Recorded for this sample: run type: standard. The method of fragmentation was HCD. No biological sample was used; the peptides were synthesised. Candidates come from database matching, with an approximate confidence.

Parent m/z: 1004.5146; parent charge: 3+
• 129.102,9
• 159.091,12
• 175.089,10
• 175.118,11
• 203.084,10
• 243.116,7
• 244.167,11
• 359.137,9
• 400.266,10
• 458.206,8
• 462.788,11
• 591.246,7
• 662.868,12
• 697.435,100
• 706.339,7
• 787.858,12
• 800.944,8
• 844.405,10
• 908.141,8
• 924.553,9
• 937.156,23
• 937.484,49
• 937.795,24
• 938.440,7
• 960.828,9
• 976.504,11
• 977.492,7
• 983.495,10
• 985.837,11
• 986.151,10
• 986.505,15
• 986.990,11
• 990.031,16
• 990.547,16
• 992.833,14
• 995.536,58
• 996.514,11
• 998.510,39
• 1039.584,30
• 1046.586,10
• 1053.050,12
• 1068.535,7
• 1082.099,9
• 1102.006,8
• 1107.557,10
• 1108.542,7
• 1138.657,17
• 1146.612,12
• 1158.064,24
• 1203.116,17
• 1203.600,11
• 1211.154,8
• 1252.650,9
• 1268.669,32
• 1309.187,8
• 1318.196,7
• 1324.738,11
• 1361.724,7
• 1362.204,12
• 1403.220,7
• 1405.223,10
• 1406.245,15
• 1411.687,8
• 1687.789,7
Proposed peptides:
- MASSVDEEALHQLYLWVDNIPLSRPK, probability 99%
PTMs: none
Share of listed intensity explained: 64%
Bonds covered: 19 of 25
Observed mass: 3010.522 Da
What each peak is:
• 129.102,9 = y1-H2O
• 159.091,12 = immonium W
• 175.089,10 = a2
• 175.118,11 = unknown
• 203.084,10 = b2
• 243.116,7 = unknown
• 244.167,11 = y2
• 359.137,9 = b4-H2O
• 400.266,10 = y3
• 458.206,8 = b5-H2O
• 462.788,11 = y8++
• 591.246,7 = b6
• 662.868,12 = y11++
• 697.435,100 = y6
• 706.339,7 = b13++
• 787.858,12 = b14++
• 800.944,8 = y13++
• 844.405,10 = b15++
• 908.141,8 = y23+++
• 924.553,9 = y8
• 937.156,23 = y24+++
• 937.484,49 = y24+++ M+1
• 937.795,24 = unknown
• 938.440,7 = unknown
• 960.828,9 = y25+++
• 976.504,11 = unknown
• 977.492,7 = unknown
• 983.495,10 = unknown
• 985.837,11 = unknown
• 986.151,10 = unknown
• 986.505,15 = unknown
• 986.990,11 = b17++
• 990.031,16 = y16++
• 990.547,16 = unknown
• 992.833,14 = unknown
• 995.536,58 = unknown
• 996.514,11 = unknown
• 998.510,39 = p-H2O+++
• 1039.584,30 = y9
• 1046.586,10 = y17++
• 1053.050,12 = unknown
• 1068.535,7 = unknown
• 1082.099,9 = y18++
• 1102.006,8 = unknown
• 1107.557,10 = unknown
• 1108.542,7 = unknown
• 1138.657,17 = y10
• 1146.612,12 = y19++
• 1158.064,24 = b20++
• 1203.116,17 = unknown
• 1203.600,11 = unknown
• 1211.154,8 = y20++
• 1252.650,9 = unknown
• 1268.669,32 = y21++
• 1309.187,8 = y22-H2O++
• 1318.196,7 = y22++
• 1324.738,11 = y11
• 1361.724,7 = y23++
• 1362.204,12 = unknown
• 1403.220,7 = unknown
• 1405.223,10 = y24++
• 1406.245,15 = unknown
• 1411.687,8 = unknown
• 1687.789,7 = b15